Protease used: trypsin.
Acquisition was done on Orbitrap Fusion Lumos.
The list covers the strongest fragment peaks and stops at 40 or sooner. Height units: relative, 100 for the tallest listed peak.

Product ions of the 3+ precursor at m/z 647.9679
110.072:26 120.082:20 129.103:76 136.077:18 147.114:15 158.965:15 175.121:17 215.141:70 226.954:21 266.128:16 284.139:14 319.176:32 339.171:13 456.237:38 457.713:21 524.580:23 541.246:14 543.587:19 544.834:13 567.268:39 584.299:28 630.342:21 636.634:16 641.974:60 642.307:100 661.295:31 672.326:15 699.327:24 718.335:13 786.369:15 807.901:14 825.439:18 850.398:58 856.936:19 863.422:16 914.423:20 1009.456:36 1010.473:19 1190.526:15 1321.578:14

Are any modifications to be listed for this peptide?
No reportable modification.

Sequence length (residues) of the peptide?
Its length is 17 residues.

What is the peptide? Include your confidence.
EIAGHIMEFSQDQHGSR
Match confidence: 99%
Lower-ranked matches: none

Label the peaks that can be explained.
110.072 (imm. H); 120.082 (imm. F); 175.121 (y1); 215.141 (a2); 266.128 (int. QH); 284.139 (y5-17^2); 319.176 (y3); 456.237 (y4); 457.713 (y8^2); 543.587 (y14^3); 567.268 (y5-17); 584.299 (y5); 641.974 (parent-18^3); 642.307 (parent-17^3); 661.295 (y11^2); 699.327 (y6); 786.369 (y13^2); 850.398 (y15^2); 863.422 (b8-18); 914.423 (y8); 1190.526 (y10); 1321.578 (y11)